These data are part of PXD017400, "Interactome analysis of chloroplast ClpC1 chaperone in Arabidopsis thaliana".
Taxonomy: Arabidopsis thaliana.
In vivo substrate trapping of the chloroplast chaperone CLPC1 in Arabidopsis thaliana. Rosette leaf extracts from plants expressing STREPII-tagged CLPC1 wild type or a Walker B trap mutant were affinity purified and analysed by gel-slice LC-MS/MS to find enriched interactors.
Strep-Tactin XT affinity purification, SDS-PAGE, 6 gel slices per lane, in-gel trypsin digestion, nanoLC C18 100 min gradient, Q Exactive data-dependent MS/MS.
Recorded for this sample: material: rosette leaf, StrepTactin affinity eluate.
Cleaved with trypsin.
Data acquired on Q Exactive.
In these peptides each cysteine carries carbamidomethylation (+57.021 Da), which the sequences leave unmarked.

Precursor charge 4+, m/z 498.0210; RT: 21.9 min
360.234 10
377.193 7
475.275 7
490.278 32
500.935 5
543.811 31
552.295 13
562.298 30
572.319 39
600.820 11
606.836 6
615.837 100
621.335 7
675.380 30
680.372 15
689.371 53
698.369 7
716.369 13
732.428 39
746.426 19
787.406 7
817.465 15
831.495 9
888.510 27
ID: HIPAAPEAVTANAALSN[Deamidated]GKR [90%]
Molecular formula: C85H141N27O28
Calculated monoisotopic mass: 1988.0439 Da
Error: +5.5 ppm
Intensity explained: 33%
Bonds covered: 9 of 19
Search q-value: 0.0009
Neutral mass: 1988.055 Da
Stretches of unproven order: H1-A5, P6-E7, T10-N12, S16-N17, G18-R20
Annotation: 360.234 (y3 +GKR) | 562.298 (y5 +SN[Deamidated]) | 675.380 (y6 +L) | 746.426 (y7 +A) | 817.465 (y8 +A) | 552.295 (y11^2 +TAN) | 490.278 (b5) | 716.369 (b7 +PE) | 787.406 (b8 +A) | 698.369 (b7-18)